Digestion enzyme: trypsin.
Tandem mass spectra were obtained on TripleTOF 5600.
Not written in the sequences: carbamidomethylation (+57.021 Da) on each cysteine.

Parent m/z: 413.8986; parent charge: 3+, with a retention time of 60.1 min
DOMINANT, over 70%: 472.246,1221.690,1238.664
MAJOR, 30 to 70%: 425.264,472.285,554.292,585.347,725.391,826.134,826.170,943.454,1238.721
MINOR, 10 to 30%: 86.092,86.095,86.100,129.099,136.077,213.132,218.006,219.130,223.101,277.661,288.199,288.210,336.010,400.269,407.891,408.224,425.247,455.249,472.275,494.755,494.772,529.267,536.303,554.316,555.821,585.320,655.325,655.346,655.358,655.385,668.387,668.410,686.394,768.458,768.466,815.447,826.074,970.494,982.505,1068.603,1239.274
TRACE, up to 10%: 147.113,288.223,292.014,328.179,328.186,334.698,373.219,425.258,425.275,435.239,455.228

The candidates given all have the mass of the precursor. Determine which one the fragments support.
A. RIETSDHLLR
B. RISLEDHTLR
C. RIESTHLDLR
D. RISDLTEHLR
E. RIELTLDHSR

The answer is D, RISDLTEHLR. Matches among the b and y ions: 2 for A, 2 for B, 2 for C, 11 for D and 1 for E.

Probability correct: 99%
Peak assignments: y2 = 288.20 | y3 = 425.26 | y3++ = 213.13 | y4++ = 277.66 | y5 = 655.36 | y5++ = 328.18 | y8 = 970.49 | b4 = 472.25 | b5 = 585.35 | b6 = 686.39 | b7++ = 408.22 | y4-H2O = 536.30 | b4-NH3 = 455.23 | p-H2O+++ = 407.89 | Imm-L/I = 86.10